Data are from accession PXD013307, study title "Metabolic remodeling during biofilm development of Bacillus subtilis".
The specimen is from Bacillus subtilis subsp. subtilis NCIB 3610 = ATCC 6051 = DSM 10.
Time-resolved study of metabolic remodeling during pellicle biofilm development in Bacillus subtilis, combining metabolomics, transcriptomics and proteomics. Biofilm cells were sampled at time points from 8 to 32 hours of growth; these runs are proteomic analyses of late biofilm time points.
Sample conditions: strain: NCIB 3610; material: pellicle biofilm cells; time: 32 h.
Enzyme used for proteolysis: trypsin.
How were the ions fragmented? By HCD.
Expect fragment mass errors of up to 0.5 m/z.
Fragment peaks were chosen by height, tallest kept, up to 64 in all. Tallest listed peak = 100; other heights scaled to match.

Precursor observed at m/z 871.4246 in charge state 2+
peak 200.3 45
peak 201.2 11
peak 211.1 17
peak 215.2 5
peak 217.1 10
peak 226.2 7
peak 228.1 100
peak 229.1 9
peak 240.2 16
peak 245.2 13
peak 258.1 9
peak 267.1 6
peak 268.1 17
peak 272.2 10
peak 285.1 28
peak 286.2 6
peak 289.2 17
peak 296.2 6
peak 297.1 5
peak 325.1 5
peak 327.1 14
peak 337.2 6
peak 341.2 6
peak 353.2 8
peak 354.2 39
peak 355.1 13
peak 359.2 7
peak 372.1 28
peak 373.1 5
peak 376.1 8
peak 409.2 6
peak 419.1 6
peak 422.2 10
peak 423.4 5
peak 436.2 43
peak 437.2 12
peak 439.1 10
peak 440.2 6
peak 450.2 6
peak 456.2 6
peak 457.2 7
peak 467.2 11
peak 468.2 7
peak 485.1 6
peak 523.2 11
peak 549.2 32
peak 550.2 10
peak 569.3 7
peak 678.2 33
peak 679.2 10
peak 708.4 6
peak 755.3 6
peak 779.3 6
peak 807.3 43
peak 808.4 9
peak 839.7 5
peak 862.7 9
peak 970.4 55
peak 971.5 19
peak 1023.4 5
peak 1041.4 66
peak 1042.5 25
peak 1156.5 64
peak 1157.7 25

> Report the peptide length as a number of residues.
Residue count: 15.

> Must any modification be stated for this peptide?
The answer is no.

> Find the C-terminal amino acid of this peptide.
Residue: arginine (R).

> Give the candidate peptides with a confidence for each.
NLGSLTDAYEEIFNR
Match confidence: 0.99
Alternative assignments: none close

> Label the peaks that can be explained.
211.1 (b2-NH3); 228.1 (b2); 267.1 (b3-H2O); 268.1 (b3-NH3); 272.2 (y2-NH3); 285.1 (b3); 289.2 (y2); 354.2 (b4-H2O); 372.1 (b4); 373.1 (b4 isotope); 419.1 (y3-NH3); 436.2 (y3); 437.2 (y3 isotope); 457.2 (a5); 467.2 (b5-H2O); 485.1 (b5); 549.2 (y4); 550.2 (y4 isotope); 569.3 (b6-NH3); 678.2 (y5); 679.2 (y5 isotope); 755.3 (b8-NH3); 807.3 (y6); 808.4 (y6 isotope); 970.4 (y7); 971.5 (y7 isotope); 1023.4 (y8-H2O); 1041.4 (y8); 1042.5 (y8 isotope); 1156.5 (y9); 1157.7 (y9 isotope)

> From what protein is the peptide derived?
Phosphoribosylaminoimidazole-succinocarboxamide synthase (purC, P12046), residues 220 to 234.